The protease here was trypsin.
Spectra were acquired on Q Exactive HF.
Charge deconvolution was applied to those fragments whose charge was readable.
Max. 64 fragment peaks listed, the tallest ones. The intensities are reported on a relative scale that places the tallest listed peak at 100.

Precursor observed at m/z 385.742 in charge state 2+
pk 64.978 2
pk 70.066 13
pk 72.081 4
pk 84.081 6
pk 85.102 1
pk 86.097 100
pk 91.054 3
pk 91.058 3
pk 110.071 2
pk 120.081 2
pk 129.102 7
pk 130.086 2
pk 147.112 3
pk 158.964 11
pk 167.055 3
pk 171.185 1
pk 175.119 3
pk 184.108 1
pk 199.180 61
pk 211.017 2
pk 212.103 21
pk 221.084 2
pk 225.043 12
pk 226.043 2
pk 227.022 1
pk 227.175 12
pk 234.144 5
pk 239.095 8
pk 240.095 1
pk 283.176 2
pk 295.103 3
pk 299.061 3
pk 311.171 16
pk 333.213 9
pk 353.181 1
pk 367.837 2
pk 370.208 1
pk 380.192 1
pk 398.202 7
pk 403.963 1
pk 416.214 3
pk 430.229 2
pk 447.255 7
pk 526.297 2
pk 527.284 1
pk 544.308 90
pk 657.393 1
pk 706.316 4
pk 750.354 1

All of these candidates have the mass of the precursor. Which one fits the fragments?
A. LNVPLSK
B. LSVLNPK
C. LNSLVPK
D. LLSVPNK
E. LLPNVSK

Choose E, LLPNVSK.

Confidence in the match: 0.99
Annotated peaks: 70.07 (immonium P); 72.08 (immonium V); 84.08 (immonium K-NH3); 86.10 (immonium L/I); 129.10 (y1-H2O+); 130.09 (y1-NH3+); 147.11 (y1+); 184.11 (int(PN-CO)); 199.18 (a2+); 212.10 (int(PN)); 227.18 (b2+); 234.14 (y2+); 311.17 (int(PNV)); 333.21 (y3+); 398.20 (int(PNVS)); 430.23 (y4-NH3+); 447.26 (y4+); 526.30 (y5-H2O+); 527.28 (y5-NH3+); 544.31 (y5+); 657.39 (y6+)